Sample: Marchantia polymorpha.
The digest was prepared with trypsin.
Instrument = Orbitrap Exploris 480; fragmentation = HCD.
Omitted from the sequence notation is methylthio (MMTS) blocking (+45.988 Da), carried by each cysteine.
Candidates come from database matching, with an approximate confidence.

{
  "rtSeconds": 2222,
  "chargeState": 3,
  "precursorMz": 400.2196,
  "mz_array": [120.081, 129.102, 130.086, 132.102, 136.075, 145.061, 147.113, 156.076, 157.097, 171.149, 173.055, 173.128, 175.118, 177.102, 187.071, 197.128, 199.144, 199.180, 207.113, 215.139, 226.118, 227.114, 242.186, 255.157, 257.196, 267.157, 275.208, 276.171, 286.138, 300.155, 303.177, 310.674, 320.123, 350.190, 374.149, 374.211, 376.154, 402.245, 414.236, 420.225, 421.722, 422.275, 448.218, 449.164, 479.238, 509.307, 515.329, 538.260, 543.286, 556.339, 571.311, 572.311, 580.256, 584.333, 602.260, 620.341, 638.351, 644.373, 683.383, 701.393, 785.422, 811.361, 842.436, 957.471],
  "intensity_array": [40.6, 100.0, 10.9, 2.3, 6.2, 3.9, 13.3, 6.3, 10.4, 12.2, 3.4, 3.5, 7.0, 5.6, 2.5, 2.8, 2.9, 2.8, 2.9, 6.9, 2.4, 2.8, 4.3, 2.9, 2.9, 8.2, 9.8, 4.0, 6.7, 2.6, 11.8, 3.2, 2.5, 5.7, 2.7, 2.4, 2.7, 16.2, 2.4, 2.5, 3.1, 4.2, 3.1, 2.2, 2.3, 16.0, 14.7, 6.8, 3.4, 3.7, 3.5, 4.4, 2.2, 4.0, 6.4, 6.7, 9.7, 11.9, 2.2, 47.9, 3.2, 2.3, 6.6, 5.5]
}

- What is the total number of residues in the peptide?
  10 amino acid residues.

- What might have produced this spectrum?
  {"LKN(+0.98)GFESFKK": "99%"}

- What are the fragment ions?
  m/z 120.08: immonium F
m/z 129.10: y1-H2O
m/z 130.09: y1-NH3
m/z 147.11: y1
m/z 242.19: b2
m/z 255.16: y4++
m/z 257.20: y2-H2O
m/z 275.21: y2
m/z 310.67: y5-H2O++
m/z 320.12: N(+0.98)GF internal
m/z 414.24: b4
m/z 421.72: y7++
m/z 422.28: y3
m/z 448.22: KN(+0.98)GF internal
m/z 449.16: N(+0.98)GFE internal
m/z 479.24: y8++
m/z 509.31: y4
m/z 543.29: y9++
m/z 620.34: y5-H2O
m/z 638.35: y5
m/z 785.42: y6
m/z 842.44: y7
m/z 957.47: y8